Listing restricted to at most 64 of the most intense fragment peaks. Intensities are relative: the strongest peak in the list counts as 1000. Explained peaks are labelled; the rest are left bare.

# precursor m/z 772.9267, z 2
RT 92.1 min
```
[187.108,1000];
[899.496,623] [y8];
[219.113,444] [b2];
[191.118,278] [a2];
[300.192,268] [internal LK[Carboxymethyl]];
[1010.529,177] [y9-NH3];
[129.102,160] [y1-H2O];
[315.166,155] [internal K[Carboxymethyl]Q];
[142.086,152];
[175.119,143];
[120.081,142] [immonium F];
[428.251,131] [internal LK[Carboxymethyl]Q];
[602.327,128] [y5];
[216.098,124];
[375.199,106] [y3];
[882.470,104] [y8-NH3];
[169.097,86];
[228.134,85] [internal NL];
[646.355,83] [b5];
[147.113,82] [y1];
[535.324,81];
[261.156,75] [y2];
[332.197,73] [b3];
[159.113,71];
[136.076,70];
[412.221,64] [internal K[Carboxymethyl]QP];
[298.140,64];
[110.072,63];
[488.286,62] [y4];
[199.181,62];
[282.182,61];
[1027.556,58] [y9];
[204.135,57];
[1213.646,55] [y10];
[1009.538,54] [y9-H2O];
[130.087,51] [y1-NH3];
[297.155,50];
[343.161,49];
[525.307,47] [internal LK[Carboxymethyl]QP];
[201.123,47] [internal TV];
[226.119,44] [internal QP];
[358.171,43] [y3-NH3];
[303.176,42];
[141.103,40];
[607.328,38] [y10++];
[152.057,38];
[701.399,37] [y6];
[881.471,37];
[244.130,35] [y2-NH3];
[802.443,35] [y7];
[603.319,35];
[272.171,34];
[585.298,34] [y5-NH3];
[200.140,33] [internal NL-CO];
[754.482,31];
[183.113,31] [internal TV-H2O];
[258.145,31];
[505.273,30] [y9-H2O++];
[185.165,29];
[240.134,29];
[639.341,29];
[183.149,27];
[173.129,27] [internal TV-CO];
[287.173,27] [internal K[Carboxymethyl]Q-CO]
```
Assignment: AFLK[Carboxymethyl]QPTVNLNNK
Assignment confidence: 75%
Precursor neutral mass: 1543.839 Da

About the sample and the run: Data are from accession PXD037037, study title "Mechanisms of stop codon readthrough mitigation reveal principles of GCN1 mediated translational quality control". The study's record names Caenorhabditis elegans and Homo sapiens. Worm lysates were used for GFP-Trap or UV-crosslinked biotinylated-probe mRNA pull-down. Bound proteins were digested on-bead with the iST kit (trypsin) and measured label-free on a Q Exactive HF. Digestion protease: trypsin. Fragmentation by HCD; spectra measured on Q Exactive HF.